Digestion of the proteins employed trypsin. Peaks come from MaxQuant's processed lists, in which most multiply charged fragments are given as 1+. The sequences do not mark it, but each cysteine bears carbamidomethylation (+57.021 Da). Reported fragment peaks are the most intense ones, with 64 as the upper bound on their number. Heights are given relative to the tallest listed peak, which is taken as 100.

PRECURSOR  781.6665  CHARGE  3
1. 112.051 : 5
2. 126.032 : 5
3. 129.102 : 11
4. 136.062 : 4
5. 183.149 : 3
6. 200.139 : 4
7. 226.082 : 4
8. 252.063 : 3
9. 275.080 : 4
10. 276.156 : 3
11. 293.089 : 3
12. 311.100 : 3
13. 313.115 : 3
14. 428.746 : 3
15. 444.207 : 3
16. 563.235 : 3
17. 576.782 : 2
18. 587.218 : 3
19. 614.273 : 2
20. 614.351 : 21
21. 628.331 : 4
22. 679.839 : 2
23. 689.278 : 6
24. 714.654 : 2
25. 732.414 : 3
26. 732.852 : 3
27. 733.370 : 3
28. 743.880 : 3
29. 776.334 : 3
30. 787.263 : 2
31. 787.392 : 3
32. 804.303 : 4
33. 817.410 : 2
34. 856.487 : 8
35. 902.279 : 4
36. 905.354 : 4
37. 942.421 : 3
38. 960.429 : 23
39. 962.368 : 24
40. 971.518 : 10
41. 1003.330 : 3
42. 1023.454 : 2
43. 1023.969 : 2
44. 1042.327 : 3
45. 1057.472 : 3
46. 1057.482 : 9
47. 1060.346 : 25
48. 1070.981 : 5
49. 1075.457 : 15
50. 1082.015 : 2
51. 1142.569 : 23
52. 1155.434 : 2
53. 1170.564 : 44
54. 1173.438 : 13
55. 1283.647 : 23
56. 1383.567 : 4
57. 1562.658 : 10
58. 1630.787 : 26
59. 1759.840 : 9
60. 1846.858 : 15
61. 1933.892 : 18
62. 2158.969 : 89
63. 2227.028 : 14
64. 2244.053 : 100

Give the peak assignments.
y1-H2O = 129.102, b2 = 200.139, y2 = 276.156, b4 = 444.207, y5 = 563.235, b11-H2O++ = 576.782, y11++ = 587.218, y7-H3PO4 = 689.278, y8-H3PO4 = 804.303, y8 = 902.279, y9-H3PO4 = 905.354, b9-H2O = 942.421, b9 = 960.429, y10-H3PO4 = 962.368, y9 = 1003.330, y20-H3PO4++ = 1023.454, y10-H2O = 1042.327, b10 = 1057.482, y10 = 1060.346, y11-H3PO4 = 1075.457, a11 = 1142.569, y11-H2O = 1155.434, b11 = 1170.564, y11 = 1173.438, b12 = 1283.647, y13 = 1383.567

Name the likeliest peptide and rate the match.
AKDEGKESDPILGTDGS(+79.97)GDDEK (prob. 99%)

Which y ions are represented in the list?
y2, y5, y8, y9, y10, y11 and y13.